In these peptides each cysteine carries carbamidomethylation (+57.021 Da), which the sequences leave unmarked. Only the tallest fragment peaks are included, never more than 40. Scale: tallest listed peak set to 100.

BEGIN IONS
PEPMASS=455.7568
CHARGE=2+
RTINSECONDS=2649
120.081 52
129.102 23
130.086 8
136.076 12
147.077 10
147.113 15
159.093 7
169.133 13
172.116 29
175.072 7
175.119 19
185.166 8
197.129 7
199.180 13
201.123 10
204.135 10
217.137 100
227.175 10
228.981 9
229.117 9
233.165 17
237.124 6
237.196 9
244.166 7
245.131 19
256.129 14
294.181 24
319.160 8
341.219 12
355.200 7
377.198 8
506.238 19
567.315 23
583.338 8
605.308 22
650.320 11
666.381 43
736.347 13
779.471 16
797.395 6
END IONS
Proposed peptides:
1. MLVSSVFK	0.99
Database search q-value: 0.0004
Ion assignments:
147.113  y_1
294.181  y_2
567.315  y_5
666.381  y_6
779.471  y_7
245.131  b_2
129.102  y_1-H2O
130.086  y_1-NH3
217.137  a_2
147.077  internal SS-CO
175.072  internal SS
120.081  immonium F

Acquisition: The sample: organism: Metallosphaera javensis; material: whole cells; treatment: none (host monoculture). Enzyme used for proteolysis: trypsin. Tandem mass spectra were obtained on Orbitrap Exploris 480 by means of HCD fragmentation.